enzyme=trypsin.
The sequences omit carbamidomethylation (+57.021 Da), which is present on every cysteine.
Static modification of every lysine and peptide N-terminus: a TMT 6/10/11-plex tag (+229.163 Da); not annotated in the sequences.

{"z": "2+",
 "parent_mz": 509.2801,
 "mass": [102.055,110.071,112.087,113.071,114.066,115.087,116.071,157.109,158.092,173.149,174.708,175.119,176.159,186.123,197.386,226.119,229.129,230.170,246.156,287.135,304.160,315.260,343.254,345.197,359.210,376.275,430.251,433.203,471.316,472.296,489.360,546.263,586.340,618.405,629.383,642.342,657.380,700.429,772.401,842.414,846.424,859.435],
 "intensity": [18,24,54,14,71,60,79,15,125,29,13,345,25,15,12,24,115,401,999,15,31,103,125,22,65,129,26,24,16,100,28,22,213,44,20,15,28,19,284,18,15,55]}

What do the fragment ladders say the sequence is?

The precursor m/z of 509.2801 at charge 2+ translates to a neutral mass of 1016.546 Da.

y-ion ladder, read starting at the C-terminus, from H2O plus a proton (19.018):
y1 175.119: +156.101 = R
y2 246.156: +71.037 = A
y ion 546.263: +300.107 = a gap that could be H + Y, or N + W
The gap from the last y ion to the whole peptide (MH+) is 471.29, which corresponds to a gap that could be E + L/I, after taking off the terminal +229.16

b-ion series, N-terminus onward, starting at 1.007 (a proton):
b1 343.254: +342.247 = L/I with the terminal +229.16
b2 472.296: +129.042 = E
b3 586.340: +114.044 = N
b4 657.380: +71.040 = A
b5 772.401: +115.021 = D
What is left from the last b ion to MH+ less water: 227.14 = a gap that could be A + R, or L/I + N, or Q + V

It matches IENADAR, which is 1016.545 Da by calculation. The steps do not tell L from I, so the letters chosen there are not shown by the ladders.

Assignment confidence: 99%
Peak assignments:
ion	m/z
y2	246.156
tag ion	230.170
y1	175.119
b5	772.401
b3	586.340
b1	343.254
y1-NH3	158.092
y2-NH3	229.129
a1	315.260
b2	472.296
imm R-NH3	112.087
b4	657.380
y5	546.263
a4	629.383
imm E	102.055
y1-H2O	157.109